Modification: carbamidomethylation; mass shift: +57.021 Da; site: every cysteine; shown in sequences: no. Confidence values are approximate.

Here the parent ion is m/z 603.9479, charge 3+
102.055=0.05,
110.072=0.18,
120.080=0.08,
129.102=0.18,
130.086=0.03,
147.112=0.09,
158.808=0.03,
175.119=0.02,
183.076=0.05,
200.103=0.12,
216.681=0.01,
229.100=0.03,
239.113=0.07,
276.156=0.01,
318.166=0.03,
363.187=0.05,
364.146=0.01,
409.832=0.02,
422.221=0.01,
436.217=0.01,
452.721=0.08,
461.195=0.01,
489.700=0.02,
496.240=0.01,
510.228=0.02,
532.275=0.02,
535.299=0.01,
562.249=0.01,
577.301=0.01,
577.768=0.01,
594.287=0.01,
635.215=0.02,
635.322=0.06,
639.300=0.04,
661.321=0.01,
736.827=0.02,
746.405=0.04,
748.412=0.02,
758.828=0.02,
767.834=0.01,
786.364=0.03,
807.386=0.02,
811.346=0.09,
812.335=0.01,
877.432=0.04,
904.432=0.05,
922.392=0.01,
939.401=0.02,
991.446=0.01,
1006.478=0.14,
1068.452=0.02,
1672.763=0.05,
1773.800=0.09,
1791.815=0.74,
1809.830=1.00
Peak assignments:
immonium E: 102.055
immonium H: 110.072
immonium F: 120.080
y1-H2O: 129.102
y1-NH3: 130.086
y1: 147.112
b2: 239.113
y2: 276.156
y3: 363.187
b7++: 436.217
y8-H2O++: 461.195
y5: 639.300
y12++: 736.827
b13-H2O++: 758.828
b13++: 767.834
y13++: 786.364
y7: 811.346
y8: 939.401
y9: 1068.452
y14: 1672.763
precursor: 1809.830
Best candidate: HTVKFEEQGDFESEK
Estimated confidence: high, 99%
Not ruled out: -
Elemental formula: C79H116N20O29; Monoisotopic mass: 1808.8217 Da; Precursor error: +0.1 ppm; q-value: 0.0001; Source protein: Oxysterol-binding protein-related protein 8 (OSBPL8, Q9BZF1); Residues: 671-685; Measured neutral mass: 1808.822 Da; Stretches of unproven order: K4-E6, G9-D10, F11-E12

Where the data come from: The sample analysed here came from Homo sapiens. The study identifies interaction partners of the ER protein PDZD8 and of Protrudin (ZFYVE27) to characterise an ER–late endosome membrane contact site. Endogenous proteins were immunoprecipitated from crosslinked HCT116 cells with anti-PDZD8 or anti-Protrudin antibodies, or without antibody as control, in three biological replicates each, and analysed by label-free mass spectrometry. Conditions of this sample: strain: HCT116; material: cells; treatment: DSP crosslinking; extract: immunoprecipitation, on-bead tryptic digest. The protease here was trypsin. Spectra were acquired on Q Exactive Plus. Where isotope peaks gave a fragment's charge, it was converted to its singly charged m/z.